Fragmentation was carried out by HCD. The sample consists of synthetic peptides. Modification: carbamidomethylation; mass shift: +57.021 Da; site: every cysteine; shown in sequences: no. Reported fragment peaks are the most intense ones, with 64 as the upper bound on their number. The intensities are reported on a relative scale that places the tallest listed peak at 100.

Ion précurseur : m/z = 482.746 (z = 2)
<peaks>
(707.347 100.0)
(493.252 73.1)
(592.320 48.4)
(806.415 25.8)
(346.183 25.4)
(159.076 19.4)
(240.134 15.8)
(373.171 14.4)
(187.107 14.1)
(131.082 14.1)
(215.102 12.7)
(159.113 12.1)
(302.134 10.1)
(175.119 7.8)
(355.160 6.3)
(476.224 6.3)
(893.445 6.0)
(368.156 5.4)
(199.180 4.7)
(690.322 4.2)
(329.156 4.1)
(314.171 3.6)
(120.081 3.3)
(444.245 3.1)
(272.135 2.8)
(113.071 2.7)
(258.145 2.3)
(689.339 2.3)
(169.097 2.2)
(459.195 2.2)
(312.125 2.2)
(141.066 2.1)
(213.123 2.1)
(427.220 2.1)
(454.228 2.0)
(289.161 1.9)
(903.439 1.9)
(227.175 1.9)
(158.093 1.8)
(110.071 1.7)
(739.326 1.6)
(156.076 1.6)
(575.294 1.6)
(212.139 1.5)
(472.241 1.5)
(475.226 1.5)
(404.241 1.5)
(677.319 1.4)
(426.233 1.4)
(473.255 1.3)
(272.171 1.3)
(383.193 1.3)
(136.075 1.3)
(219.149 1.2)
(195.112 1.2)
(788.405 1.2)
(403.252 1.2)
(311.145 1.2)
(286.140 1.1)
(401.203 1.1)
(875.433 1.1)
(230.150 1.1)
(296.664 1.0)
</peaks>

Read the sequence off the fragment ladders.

Precursor m/z 482.746, charge 2+, neutral mass 963.477 Da.

y ladder from the C-terminus, baseline water + proton = 19.018:
y1 175.119: +156.101 = R
y2 289.161: +114.042 = N
y3 346.183: +57.022 = G
y4 493.252: +147.069 = F
y5 592.320: +99.068 = V
y6 707.347: +115.027 = D
y7 806.415: +99.068 = V
y8 893.445: +87.030 = S
Intact peptide (MH+) less the final y ion: 71.04 = A

b ions in order from the N-terminus, measured from a proton (1.007):
b2 159.076: +158.069 = a gap that fits A + S, or G + T (order open)
b3 258.145: +99.069 = V
b4 373.171: +115.026 = D
b5 472.241: +99.070 = V

The peptide assignment is ASVDVFGNR, for which the calculated mass is 963.477 Da.

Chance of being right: 0.99
Annotated peaks: 120.081 [Imm-F] | 131.082 [a(2)] | 141.066 [b(2)-H2O] | 158.093 [y(1)-NH3] | 159.076 [b(2)] | 159.113 [SV-CO internal] | 169.097 [SV-H2O internal] | 175.119 [y(1)] | 187.107 [SV internal] | 215.102 [VD internal] | 230.150 [a(3)] | 240.134 [b(3)-H2O] | 258.145 [b(3)] | 272.135 [y(2)-NH3] | 289.161 [y(2)] | 296.664 [y(5)^2] | 302.134 [SVD internal] | 314.171 [VDV internal] | 329.156 [y(3)-NH3] | 346.183 [y(3)] | 355.160 [b(4)-H2O] | 373.171 [b(4)] | 401.203 [SVDV internal] | 444.245 [a(5)] | 454.228 [b(5)-H2O] | 472.241 [b(5)] | 476.224 [y(4)-NH3] | 493.252 [y(4)] | 575.294 [y(5)-NH3] | 592.320 [y(5)] | 689.339 [y(6)-H2O] | 690.322 [y(6)-NH3] | 707.347 [y(6)] | 788.405 [y(7)-H2O] | 806.415 [y(7)] | 875.433 [y(8)-H2O] | 893.445 [y(8)]